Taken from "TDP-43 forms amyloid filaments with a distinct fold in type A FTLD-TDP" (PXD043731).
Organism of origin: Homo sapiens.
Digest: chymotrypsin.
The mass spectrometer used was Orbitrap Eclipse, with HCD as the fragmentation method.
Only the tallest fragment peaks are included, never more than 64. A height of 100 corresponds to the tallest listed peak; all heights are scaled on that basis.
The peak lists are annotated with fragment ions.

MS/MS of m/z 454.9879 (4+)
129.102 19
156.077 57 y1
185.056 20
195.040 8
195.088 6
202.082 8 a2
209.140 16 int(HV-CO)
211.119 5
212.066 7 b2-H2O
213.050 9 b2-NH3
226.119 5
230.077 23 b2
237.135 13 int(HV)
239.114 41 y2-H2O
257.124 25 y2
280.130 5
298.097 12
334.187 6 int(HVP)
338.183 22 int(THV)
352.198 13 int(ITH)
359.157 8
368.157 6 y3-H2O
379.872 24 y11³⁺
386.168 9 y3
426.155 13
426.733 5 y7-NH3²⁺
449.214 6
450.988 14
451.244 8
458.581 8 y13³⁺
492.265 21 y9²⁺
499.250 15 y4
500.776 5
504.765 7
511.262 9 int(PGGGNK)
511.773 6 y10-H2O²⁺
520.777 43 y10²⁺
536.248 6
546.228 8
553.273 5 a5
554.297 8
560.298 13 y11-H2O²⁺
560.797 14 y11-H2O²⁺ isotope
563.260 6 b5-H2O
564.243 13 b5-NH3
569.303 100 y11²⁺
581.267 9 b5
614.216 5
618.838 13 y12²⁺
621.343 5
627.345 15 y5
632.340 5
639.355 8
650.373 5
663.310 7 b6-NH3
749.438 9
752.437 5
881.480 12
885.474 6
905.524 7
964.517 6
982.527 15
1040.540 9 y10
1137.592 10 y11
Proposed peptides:
#1 DNITHVPGGGNKKIETH (firm)
Modified residues: none; Calculated monoisotopic mass: 1815.9228 Da; Precursor mass error: -0.1 ppm; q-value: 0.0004; Protein match: Microtubule-associated protein tau (MAPT, P10636); Position in protein: 675-691; Species: Homo sapiens; Residues the ladder does not order: D1-N2, I3-T4, G9-K12